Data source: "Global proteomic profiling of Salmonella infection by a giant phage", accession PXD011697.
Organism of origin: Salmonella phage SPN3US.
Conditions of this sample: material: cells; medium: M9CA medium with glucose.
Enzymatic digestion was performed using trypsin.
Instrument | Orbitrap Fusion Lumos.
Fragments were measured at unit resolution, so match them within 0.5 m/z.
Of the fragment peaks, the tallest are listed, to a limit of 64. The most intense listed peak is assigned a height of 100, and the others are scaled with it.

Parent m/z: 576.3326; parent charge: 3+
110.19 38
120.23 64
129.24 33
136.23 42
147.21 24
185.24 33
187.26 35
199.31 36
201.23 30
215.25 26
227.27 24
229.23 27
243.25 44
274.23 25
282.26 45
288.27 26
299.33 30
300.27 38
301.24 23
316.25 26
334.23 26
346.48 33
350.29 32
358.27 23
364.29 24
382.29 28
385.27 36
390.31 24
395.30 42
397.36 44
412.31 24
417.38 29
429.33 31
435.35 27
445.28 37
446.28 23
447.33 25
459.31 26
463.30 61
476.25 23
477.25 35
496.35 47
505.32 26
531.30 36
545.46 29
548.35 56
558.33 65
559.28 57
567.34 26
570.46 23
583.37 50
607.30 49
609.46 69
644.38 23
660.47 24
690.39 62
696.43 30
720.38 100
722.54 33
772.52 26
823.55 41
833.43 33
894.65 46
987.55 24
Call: DEHPQIIATILVHLK
Estimated confidence: secure
Could also be: -
Mods: none | Formula: C79H131N21O22 | Mass error: -1.0 ppm | Backbone bonds with an ion: 10 of 14 | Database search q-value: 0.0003 | Neutral mass: 1725.976 Da
Fragment ions: 110.19 (immonium H) | 147.21 (y1+) | 199.31 (y3++) | 382.29 (b3+) | 397.36 (y3+) | 412.31 (y7++) | 417.38 (b7++) | 496.35 (y4+) | 570.46 (precursor-H2O+++) | 607.30 (b5+) | 609.46 (y5+) | 720.38 (b6+) | 722.54 (y6+) | 823.55 (y7+) | 833.43 (b7+) | 894.65 (y8+) | 987.55 (b9-H2O+)